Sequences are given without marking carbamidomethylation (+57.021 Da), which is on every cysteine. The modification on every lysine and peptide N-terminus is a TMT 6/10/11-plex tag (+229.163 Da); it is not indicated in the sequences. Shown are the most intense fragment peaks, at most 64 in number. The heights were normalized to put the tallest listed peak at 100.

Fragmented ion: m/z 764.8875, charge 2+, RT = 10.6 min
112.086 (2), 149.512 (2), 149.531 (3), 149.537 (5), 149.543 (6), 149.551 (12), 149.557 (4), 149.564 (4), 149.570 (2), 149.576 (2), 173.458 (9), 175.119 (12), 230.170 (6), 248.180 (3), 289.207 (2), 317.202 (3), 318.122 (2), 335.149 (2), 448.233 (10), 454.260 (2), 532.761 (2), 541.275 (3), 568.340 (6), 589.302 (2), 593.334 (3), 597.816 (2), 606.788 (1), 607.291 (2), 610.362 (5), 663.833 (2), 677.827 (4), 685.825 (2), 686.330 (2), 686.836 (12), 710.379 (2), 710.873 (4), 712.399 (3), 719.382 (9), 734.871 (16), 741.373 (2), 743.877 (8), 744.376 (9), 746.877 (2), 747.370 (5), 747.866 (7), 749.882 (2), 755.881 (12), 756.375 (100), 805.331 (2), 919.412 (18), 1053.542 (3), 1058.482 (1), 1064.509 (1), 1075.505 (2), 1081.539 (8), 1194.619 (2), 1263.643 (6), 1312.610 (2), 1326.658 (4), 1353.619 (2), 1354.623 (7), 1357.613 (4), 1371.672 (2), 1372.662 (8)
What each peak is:
175.119,y1
335.149,y2
448.233,y3
919.412,y7
1075.505,y8
606.788,y9^2+
317.202,b1
454.260,b2
610.362,b3
1081.539,b7
541.275,b7^2+
1194.619,b8
597.816,b8^2+
677.827,b9^2+
318.122,y2-17
805.331,y6-17
1058.482,y8-17
593.334,b3-17
1064.509,b7-17
532.761,b7-17^2+
589.302,b8-17^2+
289.207,a1
1053.542,a7
755.881,p-18^2+
756.375,p-17^2+
112.086,imm R-17
230.170,intact tag
607.291,y9^2+ M+1
Candidate sequences:
1) SHRPNMELCR, very high
PTMs: only the fixed ones | Calculated monoisotopic mass: 1527.7601 Da | Intensity explained: 54% | Bonds covered: 6 of 9 | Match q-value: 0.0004 | From protein: Tektin-4 (TEKT4, Q8WW24) | Organism: Homo sapiens

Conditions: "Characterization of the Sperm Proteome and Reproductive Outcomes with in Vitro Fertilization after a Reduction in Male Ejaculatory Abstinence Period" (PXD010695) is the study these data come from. Sample: Homo sapiens. Sample details: material: sperm from semen; clinical group: normal. enzyme=trypsin. Instrument: Orbitrap Fusion (fragmentation by HCD).